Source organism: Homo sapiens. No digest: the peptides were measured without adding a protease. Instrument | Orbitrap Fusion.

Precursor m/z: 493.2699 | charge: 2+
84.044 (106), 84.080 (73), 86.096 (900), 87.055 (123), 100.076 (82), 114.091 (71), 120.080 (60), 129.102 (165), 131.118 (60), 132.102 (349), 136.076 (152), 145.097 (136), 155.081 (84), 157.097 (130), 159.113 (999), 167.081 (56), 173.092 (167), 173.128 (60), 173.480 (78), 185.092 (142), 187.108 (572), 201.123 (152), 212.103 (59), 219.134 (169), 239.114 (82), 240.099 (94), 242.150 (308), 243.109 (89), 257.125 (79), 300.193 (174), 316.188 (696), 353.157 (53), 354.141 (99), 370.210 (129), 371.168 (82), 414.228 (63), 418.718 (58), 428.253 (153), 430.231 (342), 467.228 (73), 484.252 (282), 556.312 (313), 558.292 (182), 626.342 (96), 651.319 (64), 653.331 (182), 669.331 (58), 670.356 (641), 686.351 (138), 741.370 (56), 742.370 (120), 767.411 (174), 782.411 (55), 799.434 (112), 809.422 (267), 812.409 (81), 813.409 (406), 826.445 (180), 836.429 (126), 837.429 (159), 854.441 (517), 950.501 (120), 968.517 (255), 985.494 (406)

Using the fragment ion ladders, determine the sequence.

The precursor, m/z 493.2699 with charge state 2+, has neutral mass 984.525 Da.

y ladder from the C-terminus, baseline water + proton = 19.018:
y1 132.102: +113.084 = L/I
y2 219.134: +87.032 = S
y3 316.188: +97.054 = P
y4 430.231: +114.043 = N
y5 558.292: +128.061 = Q
y6 686.351: +128.059 = Q
y7 799.434: +113.083 = L/I
What remains between the final y ion and the whole peptide (MH+)? 186.10 = maybe W, or S + V; order not shown

Reading the b ions from the N-terminus, with a proton (1.007) as the start:
b2 187.108: +186.101 = maybe S + V; order not shown
b3 300.193: +113.085 = L/I
b4 428.253: +128.060 = Q
b5 556.312: +128.059 = Q
b6 670.356: +114.044 = N
b7 767.411: +97.055 = P
b8 854.441: +87.030 = S
Step from the final b ion to the whole peptide (MH+ - H2O): 113.08 = L/I

These singly charged ions give only part of the sequence: [186.101 Da]LQQNPSL. Read L as L or I.

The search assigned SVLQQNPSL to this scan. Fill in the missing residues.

The gap of 186.101 is SV, calculated 186.100.
Its calculated mass is 984.524 Da, and the precursor gives 984.525.

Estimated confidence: 99%
Matched peaks: 132.102 y1; 219.134 y2; 316.188 y3; 430.231 y4; 558.292 y5; 686.351 y6; 799.434 y7; 187.108 b2; 300.193 b3; 428.253 b4; 556.312 b5; 670.356 b6; 767.411 b7; 854.441 b8; 114.091 y1-H2O; 201.123 y2-H2O; 669.331 y6-NH3; 782.411 y7-NH3; 653.331 b6-NH3; 836.429 b8-H2O; 159.113 a2; 826.445 a8; 157.097 PS-CO internal; 167.081 PS-H2O internal; 185.092 PS internal; 212.103 NP internal; 242.150 LQ internal; 243.109 QN internal; 257.125 QQ internal; 370.210 LQQ internal; 371.168 QQN internal; 484.252 LQQN internal; 84.044 immonium Q-NH3; 86.096 immonium L/I; 87.055 immonium N